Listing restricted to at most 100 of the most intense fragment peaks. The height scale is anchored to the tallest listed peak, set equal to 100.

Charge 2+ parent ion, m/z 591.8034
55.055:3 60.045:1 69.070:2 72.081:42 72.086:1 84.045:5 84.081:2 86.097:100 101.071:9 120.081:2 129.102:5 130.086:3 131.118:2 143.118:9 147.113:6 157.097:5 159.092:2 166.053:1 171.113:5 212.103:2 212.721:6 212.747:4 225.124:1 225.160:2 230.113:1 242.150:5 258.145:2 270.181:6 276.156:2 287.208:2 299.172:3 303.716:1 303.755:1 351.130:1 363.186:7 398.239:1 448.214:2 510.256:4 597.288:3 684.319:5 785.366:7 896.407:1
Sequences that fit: {"VGIQTSSFSEK": "firm"}
Modified residues: none
Molecular formula: C51H83N13O19
Theoretical neutral mass: 1181.5928 Da
Precursor mass error: -0.5 ppm
Explained intensity: 88%
Bond coverage: 9 of 10
Neutral mass: 1181.592 Da
Peak identities: immonium S = 60.05, immonium V = 72.08, immonium E-H2O = 84.05, immonium K-NH3 = 84.08, immonium L/I = 86.10, immonium Q = 101.07, immonium F = 120.08, a2 = 129.10, y1-NH3 = 130.09, internal GI-CO = 143.12, y1 = 147.11, b2 = 157.10, internal GI = 171.11, internal QT-H2O = 212.10, internal QT = 230.11, internal IQ = 242.15, y2-H2O = 258.15, b3 = 270.18, y2 = 276.16, internal GIQ = 299.17, y3 = 363.19, b4 = 398.24, y8-H2O++ = 448.21, y4 = 510.26, y5 = 597.29, y6 = 684.32, y7 = 785.37, y8-NH3 = 896.41

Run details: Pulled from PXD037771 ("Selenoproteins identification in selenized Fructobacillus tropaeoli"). The sample comes from Fructobacillus tropaeoli. The sample: strain: CRL 2034; material: cell-free extract; medium: MRSf; time: 24 h growth; extract: size-exclusion chromatography selenium peak fraction, trypsin digest. Digested with trypsin. The fragmentation method was HCD, and the measurements were made on Q Exactive HF.